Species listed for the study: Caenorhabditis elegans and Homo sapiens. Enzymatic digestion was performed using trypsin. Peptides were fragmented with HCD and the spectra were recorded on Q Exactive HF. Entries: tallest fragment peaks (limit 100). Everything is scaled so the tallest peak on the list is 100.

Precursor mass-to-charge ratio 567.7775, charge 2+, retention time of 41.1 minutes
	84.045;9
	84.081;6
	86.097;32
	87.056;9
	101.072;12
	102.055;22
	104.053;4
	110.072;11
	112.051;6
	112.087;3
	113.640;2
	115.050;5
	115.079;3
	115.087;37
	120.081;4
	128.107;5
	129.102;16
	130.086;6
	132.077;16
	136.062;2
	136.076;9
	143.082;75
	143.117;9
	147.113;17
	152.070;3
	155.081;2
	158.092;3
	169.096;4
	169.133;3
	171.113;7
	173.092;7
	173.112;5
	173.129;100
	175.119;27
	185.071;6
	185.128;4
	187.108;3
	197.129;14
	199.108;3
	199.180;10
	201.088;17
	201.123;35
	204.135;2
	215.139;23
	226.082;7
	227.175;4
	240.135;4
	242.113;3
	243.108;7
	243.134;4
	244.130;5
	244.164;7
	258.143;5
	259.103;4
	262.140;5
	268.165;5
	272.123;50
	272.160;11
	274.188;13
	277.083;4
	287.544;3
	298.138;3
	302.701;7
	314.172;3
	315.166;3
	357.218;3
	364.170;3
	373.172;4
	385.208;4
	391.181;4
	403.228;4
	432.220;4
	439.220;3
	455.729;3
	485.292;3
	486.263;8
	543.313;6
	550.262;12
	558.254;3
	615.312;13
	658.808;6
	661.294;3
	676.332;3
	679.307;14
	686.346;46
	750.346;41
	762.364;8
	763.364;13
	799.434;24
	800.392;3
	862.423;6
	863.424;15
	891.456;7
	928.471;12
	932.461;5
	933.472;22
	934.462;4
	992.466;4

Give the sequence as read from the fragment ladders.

Taking the precursor at m/z 567.7775 with its charge of 2+, we get a neutral mass of 1133.540 Da.

y ions, from the C-terminus, starting at water plus a proton (19.018):
y1 175.119: +156.101 = R
y2 274.188: +99.069 = V
y3 403.228: +129.040 = E
y4 550.262: +147.034 = M(+15.99)
y5 679.307: +129.045 = E
y6 750.346: +71.039 = A
y7 863.424: +113.078 = L/I
y8 992.466: +129.042 = E
Mass difference, last y ion to MH+: 142.08 = a gap consistent with A + A

b series, N-terminal residue first, counted from a proton (1.007):
b2 143.082: +142.075 = a gap consistent with A + A
b3 272.123: +129.041 = E
b4 385.208: +113.085 = L/I

Partial sequence: <gap 142.075>ELAEM[Oxidation]EVR. I and L are not distinguished.

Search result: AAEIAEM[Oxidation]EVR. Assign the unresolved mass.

AA weighs 142.074, for the gap of 142.075.
Its calculated mass is 1133.539 Da, and the precursor gives 1133.540.

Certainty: 99%
Annotated peaks:
- E-H2O immonium, 84.045
- L/I immonium, 86.097
- E immonium, 102.055
- M immonium, 104.053
- R-NH3 immonium, 112.087
- a2, 115.087
- b2, 143.082
- y1-NH3, 158.092
- y1, 175.119
- a3, 244.130
- b3, 272.123
- y2, 274.188
- internal-AEI, 314.172
- b4, 385.208
- y3, 403.228
- y7++, 432.220
- y4, 550.262
- y5-CH4SO, 615.312
- y5-H2O, 661.294
- y5, 679.307
- y6-CH4SO, 686.346
- y6, 750.346
- y7-CH4SO, 799.434
- y7, 863.424
- y8-CH4SO, 928.471
- y8, 992.466